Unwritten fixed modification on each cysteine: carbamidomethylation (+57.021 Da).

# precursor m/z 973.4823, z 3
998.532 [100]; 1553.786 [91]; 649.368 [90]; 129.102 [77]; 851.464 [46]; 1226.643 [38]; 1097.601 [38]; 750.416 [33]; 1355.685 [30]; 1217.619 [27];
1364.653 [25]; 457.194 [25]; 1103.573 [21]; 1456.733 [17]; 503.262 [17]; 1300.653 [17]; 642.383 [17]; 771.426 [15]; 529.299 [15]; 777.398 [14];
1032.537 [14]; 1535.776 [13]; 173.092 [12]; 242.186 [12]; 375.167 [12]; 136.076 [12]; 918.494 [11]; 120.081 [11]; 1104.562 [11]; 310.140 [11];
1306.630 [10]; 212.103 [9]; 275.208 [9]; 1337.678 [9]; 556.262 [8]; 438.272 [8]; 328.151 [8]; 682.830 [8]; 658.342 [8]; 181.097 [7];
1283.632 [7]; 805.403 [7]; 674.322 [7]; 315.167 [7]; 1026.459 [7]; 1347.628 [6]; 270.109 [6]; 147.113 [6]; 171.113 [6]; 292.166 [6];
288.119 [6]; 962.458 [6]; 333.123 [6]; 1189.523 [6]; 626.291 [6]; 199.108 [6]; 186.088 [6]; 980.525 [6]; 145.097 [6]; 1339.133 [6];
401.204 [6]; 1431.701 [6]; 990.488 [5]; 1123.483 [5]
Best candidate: IKGTEIEFNANM[Oxidation]PTEEVFTTPNYKK via the M+1 peak, 90%
Monoisotopic mass: 2916.4215 Da
Matched intensity: 91%
Cleavages seen: 20 of 24
Ion assignments:
* 120.081 = immonium F
* 129.102 = y1-H2O+
* 136.076 = immonium Y
* 147.113 = y1+
* 171.113 = internal-PT-CO
* 181.097 = internal-PT-H2O
* 186.088 = internal-NA
* 199.108 = internal-PT
* 212.103 = internal-PN
* 242.186 = b2+
* 270.109 = internal-GTE-H2O
* 275.208 = y2+
* 288.119 = internal-GTE
* 292.166 = internal-YK
* 310.140 = internal-PTE-H2O
* 328.151 = internal-PTE
* 333.123 = internal-ANM[Oxidation]
* 375.167 = internal-PNY
* 401.204 = internal-GTEI
* 438.272 = y3+
* 457.194 = internal-PTEE
* 503.262 = internal-PNYK
* 529.299 = b5+
* 556.262 = internal-PTEEV
* 642.383 = b6+
* 649.368 = y5+
* 674.322 = b12-NH3++
* 682.830 = b12++
* 750.416 = y6+
* 771.426 = b7+
* 777.398 = y13++
* 851.464 = y7+
* 918.494 = b8+
* 980.525 = y8-H2O+
* 998.532 = y8+
* 1032.537 = b9+
* 1097.601 = y9+
* 1103.573 = b10+
* 1104.562 = b10+ isotope
* 1217.619 = b11+
* 1226.643 = y10+
* 1300.653 = b12-CH4SO+
* 1337.678 = y11-H2O+
* 1347.628 = b12-NH3+
* 1355.685 = y11+
* 1364.653 = b12+
* 1456.733 = y12+
* 1535.776 = y13-H2O+
* 1553.786 = y13+

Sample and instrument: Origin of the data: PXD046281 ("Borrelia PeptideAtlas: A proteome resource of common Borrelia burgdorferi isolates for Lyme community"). Derived from Borreliella burgdorferi. Sample conditions: run type: fraction series; strain: B31-5A4; extract: total proteome, high pH reversed-phase fractionation; fraction: fraction 5.